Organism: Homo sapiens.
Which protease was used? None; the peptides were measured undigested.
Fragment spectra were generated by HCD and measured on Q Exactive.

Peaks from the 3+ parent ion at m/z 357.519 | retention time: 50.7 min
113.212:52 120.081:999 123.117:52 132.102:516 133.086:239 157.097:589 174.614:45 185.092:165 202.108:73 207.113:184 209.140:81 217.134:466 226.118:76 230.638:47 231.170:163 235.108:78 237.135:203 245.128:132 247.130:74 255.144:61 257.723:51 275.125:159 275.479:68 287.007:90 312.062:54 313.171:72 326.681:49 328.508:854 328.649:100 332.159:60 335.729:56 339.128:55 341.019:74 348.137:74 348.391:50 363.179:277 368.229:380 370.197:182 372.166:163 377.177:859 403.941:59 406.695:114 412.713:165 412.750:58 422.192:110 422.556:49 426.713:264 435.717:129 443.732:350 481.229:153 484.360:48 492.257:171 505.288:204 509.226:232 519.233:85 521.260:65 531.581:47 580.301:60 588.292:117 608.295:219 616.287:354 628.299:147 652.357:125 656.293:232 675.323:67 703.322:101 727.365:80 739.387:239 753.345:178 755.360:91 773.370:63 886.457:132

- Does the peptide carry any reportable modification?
  Nope.

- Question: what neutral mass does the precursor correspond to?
  By the relation M = (m/z − 1.00728) × 3, M is 1069.535 Da.

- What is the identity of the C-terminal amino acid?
  That is leucine or isoleucine (L/I).

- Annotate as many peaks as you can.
  132.102,y1 +L
231.170,y2 +V
368.229,y3 +H
505.288,y4 +H
652.357,y5 +F
326.681,y5²⁺
739.387,y6 +S
370.197,y6²⁺
886.457,y7 +F
443.732,y7²⁺
492.257,y8²⁺ +P
328.508,y8³⁺
185.092,b2 +SP
332.159,b3 +F
703.322,b6 +SFH
157.097,a2
675.323,a6
372.166,int(SFH)
422.192,int(FHH)
509.226,int(SFHH)
519.233,int(FSFH)
521.260,int(FHHV)
616.287,int(PFSFH)
753.345,int(PFSFHH)
120.081,Imm-F

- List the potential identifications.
  SPFSFHHVL [0.99]